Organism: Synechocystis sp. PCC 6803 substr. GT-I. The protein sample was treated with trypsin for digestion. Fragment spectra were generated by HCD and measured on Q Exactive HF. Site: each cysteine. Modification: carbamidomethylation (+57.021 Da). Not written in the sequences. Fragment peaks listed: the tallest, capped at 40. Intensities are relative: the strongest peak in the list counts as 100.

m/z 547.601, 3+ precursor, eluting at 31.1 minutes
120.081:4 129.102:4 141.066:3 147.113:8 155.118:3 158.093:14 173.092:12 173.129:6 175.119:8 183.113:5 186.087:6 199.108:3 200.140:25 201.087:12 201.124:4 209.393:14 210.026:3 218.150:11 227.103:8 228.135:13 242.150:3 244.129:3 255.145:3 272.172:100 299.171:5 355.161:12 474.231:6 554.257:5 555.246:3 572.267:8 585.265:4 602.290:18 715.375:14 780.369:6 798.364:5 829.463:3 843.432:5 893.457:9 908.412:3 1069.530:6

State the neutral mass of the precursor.
The expression (m/z − 1.00728) × 3 evaluates to 1639.781 Da.

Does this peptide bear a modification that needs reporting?
Negative.

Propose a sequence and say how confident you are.
NLADGTPEQIQSDPR - confident, 99%

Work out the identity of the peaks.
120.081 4 ?
129.102 4 ?
141.066 3 ?
147.113 8 ?
155.118 3 ?
158.093 14 y1-NH3
173.092 12 ?
173.129 6 ?
175.119 8 y1
183.113 5 ?
186.087 6 ?
199.108 3 int. TP
200.140 25 a2
201.087 12 ?
201.124 4 ?
209.393 14 ?
210.026 3 ?
218.150 11 ?
227.103 8 int. PE
228.135 13 b2
242.150 3 int. QI
244.129 3 ?
255.145 3 y2-NH3
272.172 100 y2
299.171 5 b3
355.161 12 int. PEQ
474.231 6 y4
554.257 5 b6-H2O
555.246 3 b6-NH3
572.267 8 b6
585.265 4 y5-NH3
602.290 18 y5
715.375 14 y6
780.369 6 ?
798.364 5 b8
829.463 3 ?
843.432 5 y7
893.457 9 ?
908.412 3 b9-H2O
1069.530 6 y9

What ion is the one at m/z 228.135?
Peak at m/z 228.135, assigned b2: the first 2 residues (NL), charge 1+.

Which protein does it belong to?
Conserved component of ABC transporter for natural amino acids (natA, Q55164), residues 244 to 258.